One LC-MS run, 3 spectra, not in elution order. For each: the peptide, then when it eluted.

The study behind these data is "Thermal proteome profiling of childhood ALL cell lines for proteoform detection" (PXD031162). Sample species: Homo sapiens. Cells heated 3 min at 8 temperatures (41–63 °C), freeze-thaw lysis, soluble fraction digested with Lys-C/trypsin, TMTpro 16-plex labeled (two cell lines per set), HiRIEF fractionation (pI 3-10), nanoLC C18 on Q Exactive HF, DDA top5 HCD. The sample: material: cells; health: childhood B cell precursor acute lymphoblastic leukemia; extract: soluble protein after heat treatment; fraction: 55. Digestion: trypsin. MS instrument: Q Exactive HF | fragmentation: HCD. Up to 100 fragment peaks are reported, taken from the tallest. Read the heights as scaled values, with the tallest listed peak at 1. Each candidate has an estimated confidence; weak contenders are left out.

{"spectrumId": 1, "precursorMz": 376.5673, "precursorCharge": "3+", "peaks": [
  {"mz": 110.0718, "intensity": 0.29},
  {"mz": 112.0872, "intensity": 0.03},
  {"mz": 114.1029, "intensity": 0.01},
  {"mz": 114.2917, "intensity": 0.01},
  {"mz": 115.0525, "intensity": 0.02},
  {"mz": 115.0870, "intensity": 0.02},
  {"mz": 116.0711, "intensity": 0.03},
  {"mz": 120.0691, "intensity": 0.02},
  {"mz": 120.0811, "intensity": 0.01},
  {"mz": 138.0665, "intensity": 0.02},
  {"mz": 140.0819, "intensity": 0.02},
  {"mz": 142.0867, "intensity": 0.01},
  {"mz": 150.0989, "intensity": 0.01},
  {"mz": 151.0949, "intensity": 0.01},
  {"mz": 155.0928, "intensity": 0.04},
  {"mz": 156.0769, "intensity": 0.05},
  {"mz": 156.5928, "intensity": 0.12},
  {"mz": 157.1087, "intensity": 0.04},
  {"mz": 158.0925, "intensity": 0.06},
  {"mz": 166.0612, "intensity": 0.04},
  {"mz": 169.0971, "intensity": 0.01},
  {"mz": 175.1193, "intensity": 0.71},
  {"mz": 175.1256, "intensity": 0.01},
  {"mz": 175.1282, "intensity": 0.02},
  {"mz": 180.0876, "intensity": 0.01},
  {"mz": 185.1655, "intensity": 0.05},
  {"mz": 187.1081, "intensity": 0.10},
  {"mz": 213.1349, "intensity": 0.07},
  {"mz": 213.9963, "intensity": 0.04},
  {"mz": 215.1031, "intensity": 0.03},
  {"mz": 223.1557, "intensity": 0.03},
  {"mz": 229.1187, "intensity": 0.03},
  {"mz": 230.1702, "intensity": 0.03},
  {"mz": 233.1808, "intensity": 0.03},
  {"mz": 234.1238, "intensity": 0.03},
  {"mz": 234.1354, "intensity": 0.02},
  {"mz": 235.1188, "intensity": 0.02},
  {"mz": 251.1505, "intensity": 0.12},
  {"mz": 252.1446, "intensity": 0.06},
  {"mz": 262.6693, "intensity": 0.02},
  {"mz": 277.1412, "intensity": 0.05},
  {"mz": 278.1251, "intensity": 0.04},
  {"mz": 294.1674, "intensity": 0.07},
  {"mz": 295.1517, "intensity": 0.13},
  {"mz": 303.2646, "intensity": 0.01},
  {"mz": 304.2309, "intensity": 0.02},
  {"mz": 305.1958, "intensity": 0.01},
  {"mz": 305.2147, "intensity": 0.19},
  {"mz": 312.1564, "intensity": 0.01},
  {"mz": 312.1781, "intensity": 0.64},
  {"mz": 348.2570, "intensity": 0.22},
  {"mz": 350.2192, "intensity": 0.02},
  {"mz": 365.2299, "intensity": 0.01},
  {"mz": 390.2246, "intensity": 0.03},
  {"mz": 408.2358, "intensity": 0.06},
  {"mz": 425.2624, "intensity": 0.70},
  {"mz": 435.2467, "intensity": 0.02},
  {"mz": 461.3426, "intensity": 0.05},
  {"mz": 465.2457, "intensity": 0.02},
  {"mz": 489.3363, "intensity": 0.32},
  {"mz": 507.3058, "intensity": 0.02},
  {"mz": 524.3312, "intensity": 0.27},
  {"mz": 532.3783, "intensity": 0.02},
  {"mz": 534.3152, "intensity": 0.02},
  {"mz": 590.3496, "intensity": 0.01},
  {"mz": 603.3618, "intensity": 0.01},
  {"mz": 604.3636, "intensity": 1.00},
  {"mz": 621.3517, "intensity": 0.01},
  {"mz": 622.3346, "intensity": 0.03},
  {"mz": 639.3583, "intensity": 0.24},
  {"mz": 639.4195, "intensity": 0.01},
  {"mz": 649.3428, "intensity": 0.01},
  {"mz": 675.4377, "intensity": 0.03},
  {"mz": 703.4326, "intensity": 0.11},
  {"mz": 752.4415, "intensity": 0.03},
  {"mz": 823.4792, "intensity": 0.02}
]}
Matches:
- [+304.2071]-ALDVLHR - firm, 99%
Ions assigned:
y1: 175.1193
y2: 312.1781
y2++: 156.5928
y3: 425.2624
y3++: 213.1349
y4: 524.3312
y4++: 262.6693
y5: 639.3583
y6: 752.4415
b2: 489.3363
b3: 604.3636
b4: 703.4326
y1-H2O: 157.1087
y1-NH3: 158.0925
y2-H2O: 294.1674
y2-NH3: 295.1517
y3-NH3: 408.2358
y4-NH3: 507.3058
y5-H2O: 621.3517
y5-NH3: 622.3346
a1: 348.2570
a2: 461.3426
a4: 675.4377
int DV-CO: 187.1081
int DV: 215.1031
int LH-CO: 223.1557
int LD: 229.1187
int LH: 251.1505
int VLH: 350.2192
int DVLH: 465.2457
Imm-H: 110.0718
Imm-R-NH3: 112.0872
intact tag: 305.2147
tR = 37.1 min

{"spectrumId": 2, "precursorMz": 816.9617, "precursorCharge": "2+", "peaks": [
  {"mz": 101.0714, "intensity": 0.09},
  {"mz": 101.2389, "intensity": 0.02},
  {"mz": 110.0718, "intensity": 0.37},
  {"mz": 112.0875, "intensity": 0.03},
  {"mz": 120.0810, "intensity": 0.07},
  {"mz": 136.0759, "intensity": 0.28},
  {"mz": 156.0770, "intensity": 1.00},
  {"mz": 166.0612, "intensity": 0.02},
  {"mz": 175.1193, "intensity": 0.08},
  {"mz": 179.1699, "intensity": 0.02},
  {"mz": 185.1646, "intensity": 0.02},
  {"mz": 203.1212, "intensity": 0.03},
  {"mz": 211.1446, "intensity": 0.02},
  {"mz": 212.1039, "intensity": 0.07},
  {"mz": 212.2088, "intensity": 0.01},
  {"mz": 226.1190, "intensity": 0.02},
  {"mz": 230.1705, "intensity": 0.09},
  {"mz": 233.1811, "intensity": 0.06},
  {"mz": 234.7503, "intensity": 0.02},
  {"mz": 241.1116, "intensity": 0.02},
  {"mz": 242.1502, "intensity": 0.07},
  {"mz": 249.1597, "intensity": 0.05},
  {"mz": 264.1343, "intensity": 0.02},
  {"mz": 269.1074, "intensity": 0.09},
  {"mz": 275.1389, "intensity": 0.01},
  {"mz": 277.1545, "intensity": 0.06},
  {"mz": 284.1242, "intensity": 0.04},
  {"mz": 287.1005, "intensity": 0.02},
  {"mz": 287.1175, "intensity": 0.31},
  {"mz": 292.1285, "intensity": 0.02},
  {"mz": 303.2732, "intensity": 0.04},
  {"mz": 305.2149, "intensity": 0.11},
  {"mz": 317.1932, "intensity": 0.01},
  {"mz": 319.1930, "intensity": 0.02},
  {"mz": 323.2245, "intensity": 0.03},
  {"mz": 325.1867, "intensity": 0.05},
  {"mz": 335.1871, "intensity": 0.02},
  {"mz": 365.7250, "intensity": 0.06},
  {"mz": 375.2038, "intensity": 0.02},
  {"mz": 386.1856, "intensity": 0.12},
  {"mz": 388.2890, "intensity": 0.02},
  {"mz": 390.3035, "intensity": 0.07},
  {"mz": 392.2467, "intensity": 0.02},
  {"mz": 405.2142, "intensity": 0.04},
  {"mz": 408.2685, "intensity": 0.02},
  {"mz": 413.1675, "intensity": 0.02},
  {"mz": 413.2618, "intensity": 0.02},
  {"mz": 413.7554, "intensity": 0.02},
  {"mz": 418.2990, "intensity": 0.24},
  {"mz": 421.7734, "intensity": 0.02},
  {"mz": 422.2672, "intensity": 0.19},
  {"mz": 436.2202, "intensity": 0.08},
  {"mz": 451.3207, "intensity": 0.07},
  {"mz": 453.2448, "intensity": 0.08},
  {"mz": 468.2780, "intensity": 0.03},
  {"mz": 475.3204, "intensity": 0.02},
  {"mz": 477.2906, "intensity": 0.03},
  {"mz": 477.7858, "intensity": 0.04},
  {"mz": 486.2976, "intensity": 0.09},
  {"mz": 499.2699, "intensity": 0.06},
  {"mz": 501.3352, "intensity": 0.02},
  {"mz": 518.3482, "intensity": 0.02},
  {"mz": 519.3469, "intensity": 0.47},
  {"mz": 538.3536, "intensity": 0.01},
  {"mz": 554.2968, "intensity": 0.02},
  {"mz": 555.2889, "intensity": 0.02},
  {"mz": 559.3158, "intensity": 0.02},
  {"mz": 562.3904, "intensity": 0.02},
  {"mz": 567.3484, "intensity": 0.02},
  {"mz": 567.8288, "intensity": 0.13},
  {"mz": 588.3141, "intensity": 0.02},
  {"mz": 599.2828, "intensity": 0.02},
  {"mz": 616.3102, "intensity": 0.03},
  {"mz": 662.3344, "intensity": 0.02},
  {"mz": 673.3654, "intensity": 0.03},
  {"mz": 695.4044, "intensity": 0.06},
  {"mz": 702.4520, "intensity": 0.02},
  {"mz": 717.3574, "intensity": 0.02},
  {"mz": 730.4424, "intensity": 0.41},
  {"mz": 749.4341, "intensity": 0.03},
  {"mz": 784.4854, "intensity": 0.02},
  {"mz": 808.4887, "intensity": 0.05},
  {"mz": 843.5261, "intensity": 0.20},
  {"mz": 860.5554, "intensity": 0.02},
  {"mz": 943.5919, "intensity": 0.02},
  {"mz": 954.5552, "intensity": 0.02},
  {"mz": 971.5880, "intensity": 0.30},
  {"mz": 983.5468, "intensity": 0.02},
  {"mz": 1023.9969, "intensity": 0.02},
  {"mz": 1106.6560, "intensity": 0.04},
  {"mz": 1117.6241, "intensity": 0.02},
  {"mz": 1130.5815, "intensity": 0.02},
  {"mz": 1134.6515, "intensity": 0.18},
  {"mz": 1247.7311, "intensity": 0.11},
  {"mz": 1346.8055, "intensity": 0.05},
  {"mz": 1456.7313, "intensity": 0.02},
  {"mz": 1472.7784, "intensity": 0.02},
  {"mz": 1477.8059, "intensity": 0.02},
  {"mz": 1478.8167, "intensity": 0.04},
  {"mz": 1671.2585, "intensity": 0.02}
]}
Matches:
- [+304.2071]-LTPNLQYIVMH - firm, 99%
Ions assigned:
y1: 156.0770
y2: 287.1175
y3: 386.1856
y4: 499.2699
y5: 662.3344
b1: 418.2990
b2: 519.3469
b4: 730.4424
b5: 843.5261
b6: 971.5880
b7: 1134.6515
b8: 1247.7311
b9: 1346.8055
y2-H2O: 269.1074
b2-H2O: 501.3352
b6-NH3: 954.5552
b7-NH3: 1117.6241
a1: 390.3035
a4: 702.4520
a6: 943.5919
a7: 1106.6560
int PN: 212.1039
int LQ: 242.1502
int YI-CO: 249.1597
int QY-CO: 264.1343
int YI: 277.1545
int QY: 292.1285
int PNL: 325.1867
int LQY: 405.2142
int PNLQ: 453.2448
int PNLQY: 616.3102
Imm-Q: 101.0714
Imm-H: 110.0718
Imm-Y: 136.0759
intact tag: 305.2149
tR = 64.9 min

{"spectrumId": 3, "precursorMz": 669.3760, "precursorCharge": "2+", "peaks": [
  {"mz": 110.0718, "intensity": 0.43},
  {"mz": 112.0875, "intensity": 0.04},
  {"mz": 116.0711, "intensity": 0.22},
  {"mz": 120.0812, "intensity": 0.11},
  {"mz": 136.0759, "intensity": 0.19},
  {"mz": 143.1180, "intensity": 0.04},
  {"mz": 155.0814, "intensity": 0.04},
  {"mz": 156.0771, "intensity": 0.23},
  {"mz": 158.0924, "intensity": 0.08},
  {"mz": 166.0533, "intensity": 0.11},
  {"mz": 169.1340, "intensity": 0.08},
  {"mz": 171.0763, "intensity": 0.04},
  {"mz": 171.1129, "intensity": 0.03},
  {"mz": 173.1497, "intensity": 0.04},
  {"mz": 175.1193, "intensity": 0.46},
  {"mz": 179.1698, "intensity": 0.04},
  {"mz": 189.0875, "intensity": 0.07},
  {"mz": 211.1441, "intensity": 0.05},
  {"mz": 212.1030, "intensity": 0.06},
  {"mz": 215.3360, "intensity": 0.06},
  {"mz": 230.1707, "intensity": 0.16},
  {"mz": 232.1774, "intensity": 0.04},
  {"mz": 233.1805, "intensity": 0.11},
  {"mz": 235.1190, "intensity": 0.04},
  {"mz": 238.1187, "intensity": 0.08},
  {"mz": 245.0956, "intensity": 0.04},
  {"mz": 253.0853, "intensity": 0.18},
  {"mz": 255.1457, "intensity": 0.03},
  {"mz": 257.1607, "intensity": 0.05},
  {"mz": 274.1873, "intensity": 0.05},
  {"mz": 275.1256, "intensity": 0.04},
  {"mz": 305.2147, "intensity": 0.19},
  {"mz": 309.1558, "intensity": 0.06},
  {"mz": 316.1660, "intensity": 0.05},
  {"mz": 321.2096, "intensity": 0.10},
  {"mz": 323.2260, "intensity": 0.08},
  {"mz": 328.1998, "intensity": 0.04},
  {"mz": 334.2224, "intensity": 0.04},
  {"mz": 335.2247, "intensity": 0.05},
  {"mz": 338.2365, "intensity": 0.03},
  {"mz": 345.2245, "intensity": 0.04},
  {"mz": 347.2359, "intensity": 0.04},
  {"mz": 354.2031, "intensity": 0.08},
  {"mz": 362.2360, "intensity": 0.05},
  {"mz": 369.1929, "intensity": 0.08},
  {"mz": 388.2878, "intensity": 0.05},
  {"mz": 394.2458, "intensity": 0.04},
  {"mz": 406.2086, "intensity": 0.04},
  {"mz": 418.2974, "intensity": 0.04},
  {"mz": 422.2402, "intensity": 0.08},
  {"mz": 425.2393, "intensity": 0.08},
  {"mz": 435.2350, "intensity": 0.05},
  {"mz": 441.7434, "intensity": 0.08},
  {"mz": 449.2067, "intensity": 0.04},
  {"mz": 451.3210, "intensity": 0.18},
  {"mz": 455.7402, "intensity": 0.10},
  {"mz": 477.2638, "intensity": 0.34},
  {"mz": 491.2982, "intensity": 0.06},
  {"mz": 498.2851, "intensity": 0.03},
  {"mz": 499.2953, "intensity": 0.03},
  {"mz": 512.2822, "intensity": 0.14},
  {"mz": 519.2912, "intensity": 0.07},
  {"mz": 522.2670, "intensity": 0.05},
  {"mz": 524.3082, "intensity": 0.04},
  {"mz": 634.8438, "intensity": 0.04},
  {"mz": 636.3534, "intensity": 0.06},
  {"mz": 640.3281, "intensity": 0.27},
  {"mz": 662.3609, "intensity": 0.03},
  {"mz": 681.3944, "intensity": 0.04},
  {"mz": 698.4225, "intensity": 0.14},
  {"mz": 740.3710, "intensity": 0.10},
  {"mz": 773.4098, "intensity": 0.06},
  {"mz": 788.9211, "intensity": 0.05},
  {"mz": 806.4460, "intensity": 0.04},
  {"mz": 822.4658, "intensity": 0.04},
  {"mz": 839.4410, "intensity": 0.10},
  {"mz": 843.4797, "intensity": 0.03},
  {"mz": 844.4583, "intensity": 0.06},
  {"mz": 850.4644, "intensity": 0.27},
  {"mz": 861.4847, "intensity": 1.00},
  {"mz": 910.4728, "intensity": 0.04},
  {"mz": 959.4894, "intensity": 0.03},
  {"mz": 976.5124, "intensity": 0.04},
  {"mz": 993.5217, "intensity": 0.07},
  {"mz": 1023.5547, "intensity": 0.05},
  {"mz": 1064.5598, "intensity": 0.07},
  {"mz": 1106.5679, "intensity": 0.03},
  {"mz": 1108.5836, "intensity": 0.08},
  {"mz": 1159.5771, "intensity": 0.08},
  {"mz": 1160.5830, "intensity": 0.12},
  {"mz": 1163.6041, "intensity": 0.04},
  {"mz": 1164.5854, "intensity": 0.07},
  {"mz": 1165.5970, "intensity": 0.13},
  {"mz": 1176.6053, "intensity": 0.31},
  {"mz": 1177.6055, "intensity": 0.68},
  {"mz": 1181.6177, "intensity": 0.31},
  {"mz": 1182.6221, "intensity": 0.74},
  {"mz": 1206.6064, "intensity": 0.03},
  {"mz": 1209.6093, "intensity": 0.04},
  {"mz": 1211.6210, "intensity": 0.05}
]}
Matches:
- [+304.2071]-GDYPLE[+14.0157]AVR - good, 90%
Ions assigned:
y1: 175.1193
y2: 274.1873
y3: 345.2245
y6: 698.4225
y7: 861.4847
y8: 976.5124
b1: 362.2360
b2: 477.2638
b3: 640.3281
b5: 850.4644
b6: 993.5217
b7: 1064.5598
y1-NH3: 158.0924
y2-NH3: 257.1607
y3-NH3: 328.1998
y6-NH3: 681.3944
y7-H2O: 843.4797
y7-NH3: 844.4583
y7-H2O++: 422.2402
y8-NH3: 959.4894
a5: 822.4658
int PLE[+14.0157]: 354.2031
int PLE[+14.0157]A: 425.2393
int PLE[+14.0157]AV: 524.3082
Imm-R-NH3: 112.0875
Imm-Y: 136.0759
intact tag: 305.2147
tR = 45.9 min